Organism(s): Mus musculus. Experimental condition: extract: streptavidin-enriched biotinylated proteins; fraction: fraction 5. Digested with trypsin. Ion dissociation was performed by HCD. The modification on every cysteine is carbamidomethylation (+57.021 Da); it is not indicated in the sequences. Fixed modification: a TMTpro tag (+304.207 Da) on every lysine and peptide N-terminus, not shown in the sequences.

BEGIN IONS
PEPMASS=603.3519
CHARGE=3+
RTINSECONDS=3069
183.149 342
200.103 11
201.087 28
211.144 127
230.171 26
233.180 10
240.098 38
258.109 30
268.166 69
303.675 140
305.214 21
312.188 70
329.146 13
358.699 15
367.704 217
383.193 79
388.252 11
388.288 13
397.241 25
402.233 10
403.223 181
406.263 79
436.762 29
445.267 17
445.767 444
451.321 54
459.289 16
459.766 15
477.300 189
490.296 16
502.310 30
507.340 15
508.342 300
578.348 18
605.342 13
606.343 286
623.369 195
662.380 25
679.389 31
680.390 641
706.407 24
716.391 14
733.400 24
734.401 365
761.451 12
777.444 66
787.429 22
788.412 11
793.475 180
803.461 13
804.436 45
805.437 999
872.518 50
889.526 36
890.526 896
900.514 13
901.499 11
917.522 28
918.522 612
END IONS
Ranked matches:
#1 TAEQALPLGN[+0.9840]GK	firm
Molecular formula: C67[13C]14H136N16[15N]4O25
Calculated monoisotopic mass: 1807.0337 Da
Error: +0.1 ppm
Bond coverage: 11 of 11
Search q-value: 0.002
Protein's organism: Mus musculus
Precursor neutral mass: 1807.034 Da
Annotated peaks:
805.437  b5+
890.526  y6+
680.390  y4+
918.522  b6+
445.767  y6++
734.401  b4+
183.149  int LP-CO
508.342  y2+
606.343  b3+
623.369  y3+
477.300  b2+
793.475  y5+
303.675  y3-NH3++
211.144  int LP
406.263  b1+
383.193  int PLGN[+0.9840]
312.188  y3++
268.166  int PLG
777.444  a5+
451.321  y1+
240.098  int EQ-H2O
502.310  y7++
258.109  int EQ
201.087  int AE
662.380  y4-H2O+
397.241  y5++
706.407  a4+
787.429  b5-H2O+
305.214  whole tag
578.348  a3+
459.289  b2-H2O+
716.391  b4-H2O+
329.146  int AEQ
900.514  b6-H2O+
200.103  int QA
788.412  b5-NH3+
901.499  b6-NH3+